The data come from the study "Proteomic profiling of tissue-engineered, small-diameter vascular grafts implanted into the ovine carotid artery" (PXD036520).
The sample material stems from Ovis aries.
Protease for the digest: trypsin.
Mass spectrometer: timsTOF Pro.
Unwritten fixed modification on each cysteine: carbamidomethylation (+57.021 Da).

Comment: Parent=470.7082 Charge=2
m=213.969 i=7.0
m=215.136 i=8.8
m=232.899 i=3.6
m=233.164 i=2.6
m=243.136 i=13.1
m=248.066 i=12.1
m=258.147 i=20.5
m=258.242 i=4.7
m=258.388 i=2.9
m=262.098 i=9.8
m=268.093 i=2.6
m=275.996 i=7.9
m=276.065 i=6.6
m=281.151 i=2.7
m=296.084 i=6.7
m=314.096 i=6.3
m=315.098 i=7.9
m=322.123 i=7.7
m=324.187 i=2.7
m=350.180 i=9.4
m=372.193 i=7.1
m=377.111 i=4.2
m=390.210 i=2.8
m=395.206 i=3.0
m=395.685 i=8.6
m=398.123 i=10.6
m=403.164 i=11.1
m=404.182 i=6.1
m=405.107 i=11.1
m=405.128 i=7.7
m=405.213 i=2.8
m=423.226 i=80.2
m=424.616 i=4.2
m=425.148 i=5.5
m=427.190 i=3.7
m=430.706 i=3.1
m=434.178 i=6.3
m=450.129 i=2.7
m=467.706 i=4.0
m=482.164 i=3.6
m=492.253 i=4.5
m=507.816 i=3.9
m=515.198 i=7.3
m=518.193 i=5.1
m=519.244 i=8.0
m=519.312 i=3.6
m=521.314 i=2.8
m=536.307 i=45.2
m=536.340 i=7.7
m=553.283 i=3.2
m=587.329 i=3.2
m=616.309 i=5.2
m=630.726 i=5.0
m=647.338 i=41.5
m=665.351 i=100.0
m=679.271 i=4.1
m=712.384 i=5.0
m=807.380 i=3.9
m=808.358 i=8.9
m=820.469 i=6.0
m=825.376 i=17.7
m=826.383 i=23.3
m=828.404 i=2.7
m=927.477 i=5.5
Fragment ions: [(665.35, "y_5"), (423.23, "y_3"), (536.31, "y_4"), (647.34, "y_5-H2O"), (258.15, "y_2-H2O"), (825.38, "y_6"), (243.14, "int. EL"), (248.07, "a_2"), (403.16, "int. CEL"), (405.11, "b_3"), (808.36, "y_6-NH3"), (519.24, "int. ELFE"), (276.07, "b_2"), (518.19, "b_4"), (377.11, "a_3"), (807.38, "y_6-H2O"), (405.21, "y_3-H2O")]
Best candidate: N(deam)CELFEK
Assignment confidence: 0.95
Could also be: none
Modifications: deamidation on N1; Elemental formula: C40H61N9O15S; Monoisotopic mass: 939.4008 Da; Bond coverage: 4 of 6; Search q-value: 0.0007; Precursor neutral mass: 939.402 Da; Residues the ladder does not order: F5-K7